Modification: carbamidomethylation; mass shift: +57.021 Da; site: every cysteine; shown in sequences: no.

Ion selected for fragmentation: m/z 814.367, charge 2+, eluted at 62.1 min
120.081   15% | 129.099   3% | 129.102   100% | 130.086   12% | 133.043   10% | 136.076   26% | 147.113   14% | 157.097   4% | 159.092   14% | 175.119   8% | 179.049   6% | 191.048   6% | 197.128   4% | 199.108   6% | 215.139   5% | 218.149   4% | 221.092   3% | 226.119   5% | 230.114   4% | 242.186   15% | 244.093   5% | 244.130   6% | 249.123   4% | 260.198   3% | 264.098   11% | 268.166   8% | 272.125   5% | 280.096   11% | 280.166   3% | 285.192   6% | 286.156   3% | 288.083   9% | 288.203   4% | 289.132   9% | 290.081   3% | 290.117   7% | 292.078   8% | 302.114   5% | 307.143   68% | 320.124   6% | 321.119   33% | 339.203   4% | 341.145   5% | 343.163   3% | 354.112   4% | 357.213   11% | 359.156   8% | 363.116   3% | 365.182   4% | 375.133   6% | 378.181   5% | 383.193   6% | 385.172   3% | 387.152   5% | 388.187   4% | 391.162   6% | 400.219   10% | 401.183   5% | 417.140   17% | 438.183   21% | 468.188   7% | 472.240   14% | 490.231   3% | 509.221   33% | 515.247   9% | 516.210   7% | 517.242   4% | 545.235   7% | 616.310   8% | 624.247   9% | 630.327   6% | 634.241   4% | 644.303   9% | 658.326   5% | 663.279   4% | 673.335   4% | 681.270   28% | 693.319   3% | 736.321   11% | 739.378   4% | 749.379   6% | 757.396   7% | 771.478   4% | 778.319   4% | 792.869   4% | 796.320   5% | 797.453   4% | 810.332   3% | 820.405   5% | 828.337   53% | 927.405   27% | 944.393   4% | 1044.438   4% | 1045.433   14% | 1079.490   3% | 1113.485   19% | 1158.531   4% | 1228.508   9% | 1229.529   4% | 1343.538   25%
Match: (carb)-LKDDWVFGDAMCK (very strong)
Mods: carbamylation on the N-terminus
Molecular formula: C71H106N18O22S2
Cleavages seen: 12 of 12
Protein's organism: Homo sapiens
Assigned peaks:
120.081,imm. F
129.102,a1
130.086,y1-NH3
133.043,imm. C(cam)
147.113,y1
157.097,b1
159.092,imm. W
244.093,int(GDA)
244.130,int(KD)
268.166,b2-NH3
285.192,b2
286.156,int(WV)
289.132,y2-H2O
290.117,y2-NH3
292.078,int(MC)
302.114,int(DW)
307.143,y2
320.124,int(FGD)
359.156,int(KDD)
363.116,int(AMC)
375.133,int(GDAM)
383.193,b3-NH3
391.162,int(FGDA)
400.219,b3
401.183,int(DWV)
417.140,int(DDW)
438.183,y3
509.221,y4
515.247,b4
516.210,int(DDWV)
545.235,int(KDDW)
624.247,y5
681.270,y6
736.321,y12++
810.332,y7-H2O
828.337,y7
927.405,y8
1113.485,y9
1228.508,y10
1343.538,y11

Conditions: The sample was prepared from Homo sapiens. The sample: clinical group: histologically normal; time: adult; material: monocytes; extract: basic reversed-phase peptide fractionation; method: basic reversed-phase fractionation, LTQ Orbitrap Elite; fraction: 14. The digesting enzyme was trypsin. The technique used to fragment the peptides was HCD.